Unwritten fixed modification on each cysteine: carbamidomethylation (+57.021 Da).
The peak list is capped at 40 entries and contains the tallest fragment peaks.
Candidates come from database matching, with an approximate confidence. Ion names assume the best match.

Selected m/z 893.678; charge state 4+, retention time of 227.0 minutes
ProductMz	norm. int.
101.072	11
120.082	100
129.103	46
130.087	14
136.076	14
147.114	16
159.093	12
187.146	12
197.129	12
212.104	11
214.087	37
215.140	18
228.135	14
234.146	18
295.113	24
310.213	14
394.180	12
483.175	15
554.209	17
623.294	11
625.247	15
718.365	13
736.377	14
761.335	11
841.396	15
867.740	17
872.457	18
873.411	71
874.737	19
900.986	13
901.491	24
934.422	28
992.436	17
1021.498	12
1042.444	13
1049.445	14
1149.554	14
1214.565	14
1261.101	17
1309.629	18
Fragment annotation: {"101.072": "imm(Q)", "120.082": "imm(F)", "129.103": "y1-H2O", "130.087": "y1-NH3", "147.114": "y1", "159.093": "imm(W)", "187.146": "int TI-CO", "197.129": "int TI-H2O", "212.104": "int PN", "215.140": "int TI", "228.135": "int VQ", "234.146": "y2", "295.113": "b2", "394.180": "b3", "623.294": "b5", "718.365": "b6-H2O", "736.377": "b6", "873.411": "y23+++", "934.422": "y8", "1261.101": "y22++", "1309.629": "y23++"}
Best match: FM[Oxidation]VQTIFAPPNTSDMEAVWKEAKPDELMDSK, 90%
Bonds covered: 9 of 30 | From protein: Vesicle-associated membrane protein-associated protein A (VAPA, Q9P0L0) | Protein positions: 95-125 | Protein's organism: Homo sapiens | Precursor neutral mass: 3570.683 Da

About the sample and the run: Sample from Homo sapiens. Sample conditions: material: cell line; strain: IOSE397. The digestion used trypsin. Ions fragmented via HCD.